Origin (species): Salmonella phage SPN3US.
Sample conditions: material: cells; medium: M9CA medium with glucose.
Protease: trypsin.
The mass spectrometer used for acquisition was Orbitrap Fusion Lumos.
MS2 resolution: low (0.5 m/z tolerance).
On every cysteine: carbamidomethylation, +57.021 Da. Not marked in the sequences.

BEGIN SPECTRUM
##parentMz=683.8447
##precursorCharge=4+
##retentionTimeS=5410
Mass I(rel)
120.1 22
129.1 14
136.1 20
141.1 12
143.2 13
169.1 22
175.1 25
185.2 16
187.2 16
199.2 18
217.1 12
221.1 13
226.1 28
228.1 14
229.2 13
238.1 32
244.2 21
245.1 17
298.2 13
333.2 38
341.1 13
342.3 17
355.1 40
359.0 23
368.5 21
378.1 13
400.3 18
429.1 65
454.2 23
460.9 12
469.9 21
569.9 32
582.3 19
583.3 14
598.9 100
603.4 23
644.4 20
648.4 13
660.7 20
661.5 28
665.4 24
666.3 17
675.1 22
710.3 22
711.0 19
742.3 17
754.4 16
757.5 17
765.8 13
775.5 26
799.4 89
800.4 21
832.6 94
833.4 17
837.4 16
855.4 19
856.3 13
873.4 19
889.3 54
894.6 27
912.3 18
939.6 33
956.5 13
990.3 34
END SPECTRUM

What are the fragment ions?
832.6  y14(2+)
889.3  y15(2+)
990.3  y17(2+)
939.6  y16(2+)
226.1  b3
894.6  y8
175.1  y1
454.2  b5
710.3  y12(2+)
169.1  b2
644.4  y6
855.4  b9
582.3  b6
757.5  y7
754.4  b8
837.4  b9-H2O
648.4  b13-H2O(2+)
956.5  b10
856.3  b9 13C
141.1  a2

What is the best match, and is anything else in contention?
PAGPMQTATTLDEVCEHHLATLLAR [99%]

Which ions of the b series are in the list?
b2, b3, b5, b6, b8, b9 and b10.

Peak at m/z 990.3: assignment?
The ion y17(2+) gives the peak at m/z 990.3; it corresponds to the last 17 residues (TTLDEVCEHHLATLLAR), charge 2+.

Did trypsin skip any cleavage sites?
Missed cleavages: none.

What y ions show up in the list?
y1, y6, y7, y8, y12, y14, y15, y16 and y17.